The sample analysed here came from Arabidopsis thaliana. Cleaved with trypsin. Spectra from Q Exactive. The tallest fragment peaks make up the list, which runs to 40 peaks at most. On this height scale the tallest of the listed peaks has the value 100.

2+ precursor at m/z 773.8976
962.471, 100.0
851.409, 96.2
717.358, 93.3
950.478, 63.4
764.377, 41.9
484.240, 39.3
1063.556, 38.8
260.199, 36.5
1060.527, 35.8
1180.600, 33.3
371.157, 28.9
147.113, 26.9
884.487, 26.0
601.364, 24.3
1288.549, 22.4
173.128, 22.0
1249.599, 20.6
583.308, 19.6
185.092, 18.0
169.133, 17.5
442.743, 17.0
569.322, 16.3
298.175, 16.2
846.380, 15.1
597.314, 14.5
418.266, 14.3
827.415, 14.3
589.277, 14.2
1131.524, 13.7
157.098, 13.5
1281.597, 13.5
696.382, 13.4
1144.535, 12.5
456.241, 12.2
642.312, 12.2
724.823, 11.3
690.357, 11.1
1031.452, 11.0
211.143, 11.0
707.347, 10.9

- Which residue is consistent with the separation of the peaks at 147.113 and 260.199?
  The gap is 113.086, which matches leucine or isoleucine (L/I), residue mass 113.084.

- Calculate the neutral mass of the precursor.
  Subtract 1.00728 from the m/z and multiply the result by 2: 1545.781 Da.

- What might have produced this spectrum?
  - LPSGELVSGSSDASLK 99%

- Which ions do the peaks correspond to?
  {"y1": 147.11, "y2": 260.20, "y4": 418.27, "y7": 707.35, "y8": 764.38, "y9": 851.41, "y10": 950.48, "y11": 1063.56, "y15²⁺": 717.36, "b2": 211.14, "b3": 298.18, "b5": 484.24, "b6": 597.31, "b7": 696.38, "a5": 456.24, "int. PS-CO": 157.10, "int. PS": 185.09, "int. PSGE": 371.16, "int. PSGELV": 583.31}

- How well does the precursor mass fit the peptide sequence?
  That is an error of -5.1 ppm, since the calculated m/z is 773.9016.

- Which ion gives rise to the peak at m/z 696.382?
  What appears at m/z 696.382 is b7, namely the first 7 residues (LPSGELV), charge 1+.